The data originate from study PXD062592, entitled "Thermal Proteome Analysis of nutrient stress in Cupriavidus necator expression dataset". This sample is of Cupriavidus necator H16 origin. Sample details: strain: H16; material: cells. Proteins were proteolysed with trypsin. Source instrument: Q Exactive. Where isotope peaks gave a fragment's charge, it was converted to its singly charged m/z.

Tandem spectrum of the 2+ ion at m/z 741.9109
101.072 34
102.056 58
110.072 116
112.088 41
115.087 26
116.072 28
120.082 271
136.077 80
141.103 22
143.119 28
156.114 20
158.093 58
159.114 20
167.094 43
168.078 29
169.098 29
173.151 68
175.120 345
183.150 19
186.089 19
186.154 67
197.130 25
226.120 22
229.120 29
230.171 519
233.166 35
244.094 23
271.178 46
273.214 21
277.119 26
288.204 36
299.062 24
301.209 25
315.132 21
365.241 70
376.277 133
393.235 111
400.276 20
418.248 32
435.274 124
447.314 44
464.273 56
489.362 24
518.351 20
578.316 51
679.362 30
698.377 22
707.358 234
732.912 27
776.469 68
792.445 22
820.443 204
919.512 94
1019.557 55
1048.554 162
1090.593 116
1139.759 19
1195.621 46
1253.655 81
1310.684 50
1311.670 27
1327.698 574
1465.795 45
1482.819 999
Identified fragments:
ion	m/z
y1 +R	175.12
y2 +I	288.20
y3 +F	435.27
y6 +LVE	776.47
y8 +NE	1019.56
y9 +A	1090.59
b1 +(+229.16)-Y	393.24
b2 +A	464.27
b3 +N	578.32
b4 +E	707.36
b5 +L	820.44
b6 +V	919.51
b7 +E	1048.55
b8 +F	1195.62
y1-NH3	158.09
y2-NH3	271.18
y3-NH3	418.25
a1	365.24
a4	679.36
a5	792.45
precursor-H2O++	732.91
precursor	1482.82
int. ANE	315.13
Imm-E	102.06
Imm-R-NH3	112.09
Imm-F	120.08
Imm-Y	136.08
tag ion	230.17
Candidates:
1. (+229.16)-YANELVEFIR (prob. 0.99)
Chemical formula: C66[13C]4H108N15[15N]O19
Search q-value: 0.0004
Protein's organism: Cupriavidus necator
Precursor neutral mass: 1481.807 Da